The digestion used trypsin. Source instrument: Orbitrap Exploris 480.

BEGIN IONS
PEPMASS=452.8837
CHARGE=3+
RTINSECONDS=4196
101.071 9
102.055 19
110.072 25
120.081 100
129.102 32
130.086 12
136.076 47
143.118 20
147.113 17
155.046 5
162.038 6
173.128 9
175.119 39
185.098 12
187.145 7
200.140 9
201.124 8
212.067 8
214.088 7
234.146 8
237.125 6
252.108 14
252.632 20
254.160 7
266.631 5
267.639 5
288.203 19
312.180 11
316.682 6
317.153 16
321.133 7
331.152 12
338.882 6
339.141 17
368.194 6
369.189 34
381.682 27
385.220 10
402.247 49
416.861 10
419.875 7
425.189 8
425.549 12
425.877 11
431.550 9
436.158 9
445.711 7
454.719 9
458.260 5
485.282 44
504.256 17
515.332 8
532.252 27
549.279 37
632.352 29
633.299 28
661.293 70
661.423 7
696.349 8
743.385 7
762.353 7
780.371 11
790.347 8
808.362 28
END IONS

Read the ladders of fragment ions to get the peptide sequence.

The 3+ precursor ion, m/z 452.8837, has neutral mass 1355.629 Da.

Here is the y series, read from the C-terminus and starting from water plus a proton (19.018):
y1 175.119: +156.101 = R
y2 288.203: +113.084 = L/I
y3 402.247: +114.044 = N
y4 549.279: +147.032 = M(+15.99)
y5 696.349: +147.070 = F
Step from the last y ion to MH+: 660.29 = a gap of unknown composition

b series read N-terminus first; origin at a proton (1.007):
b2 254.160: +253.153 = possibly P + R (order not shown)
b3 369.189: +115.029 = D
b4 532.252: +163.063 = Y
b5 661.293: +129.041 = E
b6 808.362: +147.069 = F

Reading, N- to C-terminus: [253.153 Da]DYEFM[Oxidation]NLR (unresolved stretches are given as masses). Read L as L or I.

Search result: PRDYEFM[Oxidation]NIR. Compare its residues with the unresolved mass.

- PR: calculated 253.154, observed 253.153
The whole peptide comes to 1355.629 Da, against 1355.629 measured.

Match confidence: 99%
Peak labels:
102.055	imm(E)
120.081	imm(F)
136.076	imm(Y)
175.119	y1
185.098	b3++
254.160	b2
266.631	b4++
288.203	y2
331.152	b5++
369.189	b3
385.220	y3-NH3
402.247	y3
431.550	precursor-CH4SO+++
485.282	y4-CH4SO
504.256	a4
532.252	b4
549.279	y4
632.352	y5-CH4SO
633.299	a5
661.293	b5
696.349	y5
780.371	a6
790.347	b6-H2O
808.362	b6